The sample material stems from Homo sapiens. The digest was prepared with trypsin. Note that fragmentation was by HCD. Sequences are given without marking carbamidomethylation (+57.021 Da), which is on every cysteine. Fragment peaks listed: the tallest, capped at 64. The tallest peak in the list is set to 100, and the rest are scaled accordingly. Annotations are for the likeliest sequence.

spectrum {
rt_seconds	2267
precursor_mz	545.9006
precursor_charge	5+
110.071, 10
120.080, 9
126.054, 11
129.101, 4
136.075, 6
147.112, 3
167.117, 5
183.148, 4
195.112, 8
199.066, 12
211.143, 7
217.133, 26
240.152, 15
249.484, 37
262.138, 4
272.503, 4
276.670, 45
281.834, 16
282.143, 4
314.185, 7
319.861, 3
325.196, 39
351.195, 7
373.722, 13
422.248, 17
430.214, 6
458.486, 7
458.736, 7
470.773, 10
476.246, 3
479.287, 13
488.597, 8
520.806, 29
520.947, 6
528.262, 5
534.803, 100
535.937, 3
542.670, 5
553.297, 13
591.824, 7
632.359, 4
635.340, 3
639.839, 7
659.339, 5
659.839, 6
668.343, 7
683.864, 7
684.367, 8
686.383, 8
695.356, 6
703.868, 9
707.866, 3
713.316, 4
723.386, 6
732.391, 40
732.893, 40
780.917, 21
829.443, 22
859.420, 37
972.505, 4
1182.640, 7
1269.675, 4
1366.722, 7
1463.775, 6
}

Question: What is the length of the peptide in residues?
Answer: It contains 25 residues.

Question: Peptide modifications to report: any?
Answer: No reportable modification.

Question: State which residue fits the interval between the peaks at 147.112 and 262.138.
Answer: Between the peaks lies a gap of 115.026, matching aspartate (D), for which the residue mass is 115.027.

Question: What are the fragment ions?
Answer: y1+ (147.112); y2+ (262.138); y7+ (859.420); y7++ (430.214); y8+ (972.505); y10+ (1182.640); y10++ (591.824); y11+ (1269.675); y11++ (635.340); y12+ (1366.722); y12++ (683.864); y13+ (1463.775); y13++ (732.391); y13+++ (488.597); y14++ (780.917); y14+++ (520.947); y15++ (829.443); y15+++ (553.297); b5++ (276.670); b6++ (325.196); b6+++ (217.133); b7++ (373.722); b7+++ (249.484); b8++ (422.248); b8+++ (281.834); b9++ (470.773); b9+++ (314.185); b10++ (534.803); y1-H2O+ (129.101); y13-H2O++ (723.386); b6-NH3+ (632.359); PP-CO internal (167.117); PL-CO internal (183.148); PP internal (195.112); PL internal (211.143); PPS internal (282.143); PPPPS internal (476.246); PNRTED internal (713.316); y12++ isotope (684.367); y13++ isotope (732.893)

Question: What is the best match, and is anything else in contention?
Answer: RRAPAPPPPQPPPPSPLIPNRTEDK (confidence 99%)

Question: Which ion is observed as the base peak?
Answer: The peak at m/z 534.803 is the ion b10++, which here means the first 10 residues (RRAPAPPPPQ), charge 2+.

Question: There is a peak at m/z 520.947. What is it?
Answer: m/z 520.947 is identified as y14+++, representing the last 14 residues (PPPSPLIPNRTEDK), charge 3+.

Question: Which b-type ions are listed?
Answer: b5, b6, b7, b8, b9 and b10.

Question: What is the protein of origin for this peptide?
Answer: Protein cordon-bleu (COBL, O75128), residues 333 to 357.